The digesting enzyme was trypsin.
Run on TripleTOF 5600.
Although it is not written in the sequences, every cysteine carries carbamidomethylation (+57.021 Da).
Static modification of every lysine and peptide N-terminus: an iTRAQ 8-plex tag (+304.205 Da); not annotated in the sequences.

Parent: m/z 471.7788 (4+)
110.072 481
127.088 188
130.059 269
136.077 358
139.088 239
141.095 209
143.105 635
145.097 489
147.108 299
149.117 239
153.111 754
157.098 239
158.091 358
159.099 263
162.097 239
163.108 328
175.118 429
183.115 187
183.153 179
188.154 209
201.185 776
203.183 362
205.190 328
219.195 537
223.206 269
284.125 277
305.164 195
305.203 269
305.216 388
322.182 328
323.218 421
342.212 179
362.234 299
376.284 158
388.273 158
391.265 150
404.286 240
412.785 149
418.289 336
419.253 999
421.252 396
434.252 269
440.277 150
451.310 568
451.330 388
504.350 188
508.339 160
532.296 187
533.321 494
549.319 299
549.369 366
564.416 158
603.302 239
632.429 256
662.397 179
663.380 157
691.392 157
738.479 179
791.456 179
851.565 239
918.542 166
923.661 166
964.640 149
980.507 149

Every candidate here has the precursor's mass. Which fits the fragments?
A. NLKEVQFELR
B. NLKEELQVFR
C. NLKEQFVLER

It's B: NLKEELQVFR. Series b and y, matched ions: 4 for A, 8 for B and 5 for C.

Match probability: 99%
Fragment assignments:
| m/z | ion |
|---|---|
| 158.091 | y1-NH3 |
| 175.118 | y1 |
| 305.164 | y2-NH3 |
| 322.182 | y2 |
| 391.265 | a1 |
| 419.253 | b1 |
| 421.252 | y3 |
| 504.350 | a2 |
| 532.296 | y4-NH3 |
| 549.319 | y4 |
| 662.397 | y5 |
| 691.392 | internal KEE |
| 791.456 | y6 |
| 964.640 | b3 |